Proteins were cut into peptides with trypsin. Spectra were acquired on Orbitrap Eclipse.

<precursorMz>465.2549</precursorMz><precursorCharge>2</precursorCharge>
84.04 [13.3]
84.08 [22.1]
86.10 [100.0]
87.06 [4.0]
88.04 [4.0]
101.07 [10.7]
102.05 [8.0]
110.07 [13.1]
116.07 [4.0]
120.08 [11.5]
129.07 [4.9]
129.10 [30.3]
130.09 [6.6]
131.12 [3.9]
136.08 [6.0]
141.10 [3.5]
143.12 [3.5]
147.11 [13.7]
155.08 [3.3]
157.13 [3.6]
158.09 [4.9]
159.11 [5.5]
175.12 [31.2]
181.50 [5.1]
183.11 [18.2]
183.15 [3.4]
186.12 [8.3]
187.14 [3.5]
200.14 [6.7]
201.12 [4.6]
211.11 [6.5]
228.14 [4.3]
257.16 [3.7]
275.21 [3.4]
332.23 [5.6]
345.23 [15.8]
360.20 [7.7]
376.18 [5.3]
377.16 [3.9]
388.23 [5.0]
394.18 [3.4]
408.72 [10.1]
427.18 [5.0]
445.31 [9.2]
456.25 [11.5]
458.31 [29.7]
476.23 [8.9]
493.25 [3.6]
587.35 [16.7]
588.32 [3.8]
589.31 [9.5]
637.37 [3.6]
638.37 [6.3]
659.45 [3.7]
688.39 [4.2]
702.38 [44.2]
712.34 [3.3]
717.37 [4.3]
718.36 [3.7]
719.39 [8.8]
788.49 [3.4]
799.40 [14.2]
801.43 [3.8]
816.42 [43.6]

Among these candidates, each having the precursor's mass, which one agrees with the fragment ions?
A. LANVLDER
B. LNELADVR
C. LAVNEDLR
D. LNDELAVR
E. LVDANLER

Candidate D. How many b and y ions does each candidate match? 2 for A, 4 for B, 2 for C, 7 for D and 2 for E.

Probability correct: 99%
What each peak is: imm(E-18) at 84.04 | imm(L/I) at 86.10 | imm(N) at 87.06 | imm(D) at 88.04 | imm(E) at 102.05 | y1-17 at 158.09 | y1 at 175.12 | a2 at 200.14 | b2-17 at 211.11 | b2 at 228.14 | y2-17 at 257.16 | y3 at 345.23 | precursor-18(2+) at 456.25 | y4 at 458.31 | y5 at 587.35 | y6 at 702.38 | y7-17 at 799.40 | y7 at 816.42